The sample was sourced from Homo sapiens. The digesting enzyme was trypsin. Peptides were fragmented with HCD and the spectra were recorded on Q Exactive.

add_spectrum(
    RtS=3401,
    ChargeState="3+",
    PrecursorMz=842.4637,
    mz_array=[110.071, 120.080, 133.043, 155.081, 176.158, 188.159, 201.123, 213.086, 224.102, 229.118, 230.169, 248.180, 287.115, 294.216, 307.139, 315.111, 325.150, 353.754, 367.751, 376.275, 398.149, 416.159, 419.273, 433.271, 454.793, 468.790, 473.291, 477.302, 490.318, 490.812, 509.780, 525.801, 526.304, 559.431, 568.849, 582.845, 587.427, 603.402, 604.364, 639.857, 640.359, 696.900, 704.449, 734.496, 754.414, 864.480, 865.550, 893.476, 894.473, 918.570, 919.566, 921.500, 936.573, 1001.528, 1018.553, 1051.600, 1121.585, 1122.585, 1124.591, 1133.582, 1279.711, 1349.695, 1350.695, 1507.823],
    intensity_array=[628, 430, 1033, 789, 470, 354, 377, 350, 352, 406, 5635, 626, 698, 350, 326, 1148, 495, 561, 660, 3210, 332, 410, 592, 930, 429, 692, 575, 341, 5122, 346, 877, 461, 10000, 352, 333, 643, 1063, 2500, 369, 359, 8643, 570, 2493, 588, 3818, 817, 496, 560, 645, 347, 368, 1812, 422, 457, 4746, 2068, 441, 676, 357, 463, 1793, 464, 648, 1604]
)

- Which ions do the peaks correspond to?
  376.28 → y(1)
490.32 → y(2)
603.40 → y(3)
704.45 → y(4)
864.48 → y(5)
921.50 → y(6)
1018.55 → y(7)
509.78 → y(7)++
1133.58 → y(8)
587.43 → b(1)
294.22 → b(1)++
734.50 → b(2)
367.75 → b(2)++
433.27 → b(3)++
936.57 → b(4)
468.79 → b(4)++
1051.60 → b(5)
526.30 → b(5)++
582.85 → b(6)++
1279.71 → b(7)
640.36 → b(7)++
696.90 → b(8)++
1507.82 → b(9)
754.41 → b(9)++
473.29 → y(2)-NH3
1001.53 → y(7)-NH3
918.57 → b(4)-H2O
559.43 → a(1)
155.08 → internal PG
201.12 → internal DI-CO
213.09 → internal DP
229.12 → internal DI
315.11 → internal PGC[Carbamidomethyl]
416.16 → internal PGC[Carbamidomethyl]T
120.08 → immonium F
133.04 → immonium C(cam)
230.17 → tag ion
919.57 → b(4)-H2O isotope

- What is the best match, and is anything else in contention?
    [TMT6plex]-K[TMT6plex]FMADIDLDPGC[Carbamidomethyl]TLNK[TMT6plex], 0.99

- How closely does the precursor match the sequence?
  The m/z calculates to 842.4619, so the error is +2.2 ppm.